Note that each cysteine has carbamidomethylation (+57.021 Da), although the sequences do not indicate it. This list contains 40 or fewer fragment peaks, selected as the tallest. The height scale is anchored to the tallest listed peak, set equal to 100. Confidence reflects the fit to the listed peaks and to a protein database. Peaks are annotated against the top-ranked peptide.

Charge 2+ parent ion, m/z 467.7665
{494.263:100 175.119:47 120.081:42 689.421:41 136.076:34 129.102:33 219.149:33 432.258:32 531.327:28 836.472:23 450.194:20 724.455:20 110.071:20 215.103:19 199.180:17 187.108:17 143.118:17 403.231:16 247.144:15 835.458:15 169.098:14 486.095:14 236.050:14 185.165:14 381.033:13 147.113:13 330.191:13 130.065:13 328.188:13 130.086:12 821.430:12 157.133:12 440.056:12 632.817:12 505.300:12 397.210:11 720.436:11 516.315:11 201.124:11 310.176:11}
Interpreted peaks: 147.113: y1, 310.176: y2, 397.210: y3, 494.263: y4, 720.436: y6, 835.458: y7, 215.103: b2, 328.188: b3, 129.102: y1-H2O, 130.086: y1-NH3, 187.108: a2, 136.076: immonium Y
Ranking: {"VDLIPSYK": "99%"}
Mods: none
Monoisotopic mass: 933.5171 Da
Precursor mass error: +1.4 ppm
Explained intensity: 35%
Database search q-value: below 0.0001
Protein match: 5'-3' exonuclease (Rv2090, P9WNU3)
Protein positions: 69-76
Residues whose order the peaks leave open: none

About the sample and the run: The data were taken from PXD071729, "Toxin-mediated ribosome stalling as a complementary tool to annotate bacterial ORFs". Organism of origin: Mycobacterium tuberculosis H37Rv. The peptides come from proteins digested with trypsin. Spectrometer: Orbitrap Eclipse.